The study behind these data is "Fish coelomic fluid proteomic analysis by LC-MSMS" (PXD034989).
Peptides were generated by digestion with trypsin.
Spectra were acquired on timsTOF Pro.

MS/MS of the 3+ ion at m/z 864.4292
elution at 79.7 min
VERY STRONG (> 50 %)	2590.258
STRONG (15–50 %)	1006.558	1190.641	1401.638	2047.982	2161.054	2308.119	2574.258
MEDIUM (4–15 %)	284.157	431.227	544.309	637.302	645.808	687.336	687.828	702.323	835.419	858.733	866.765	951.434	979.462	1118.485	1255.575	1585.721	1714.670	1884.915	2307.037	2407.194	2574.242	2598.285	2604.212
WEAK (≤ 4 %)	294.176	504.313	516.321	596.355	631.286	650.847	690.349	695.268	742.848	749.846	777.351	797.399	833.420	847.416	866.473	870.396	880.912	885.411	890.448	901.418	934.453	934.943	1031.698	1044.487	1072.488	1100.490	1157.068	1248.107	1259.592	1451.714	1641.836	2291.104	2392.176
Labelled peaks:
294.176  y2 +FK
504.313  y4 +PI
1006.558  y8
1190.641  y10 +PS
1884.915  y16
2047.982  y17 +Y
2161.054  y18 +L
2308.119  y19 +F
2407.194  y20 +V
835.419  y21(3+) +P
284.157  b3 +SPV
431.227  b4 +F
544.309  b5 +L
951.434  b8 +YED
637.302  b11(2+) +HQG
1401.638  b12 +Q
749.846  b13(2+) +P
1585.721  b14 +S
1044.487  b18(2+)
650.847  y11-H2O(2+)
934.453  y16-NH3(2+)
2291.104  y19-NH3
1255.575  b11-H2O
687.336  int(PSPELY)
What it could be: {"SPVFLYEDHQGQPSPELYPIFK": "very strong, 99%"}
Mods: none
Elemental formula: C123H175N27O35
Share of listed intensity explained: 53%
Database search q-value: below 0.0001
Measured neutral mass: 2590.266 Da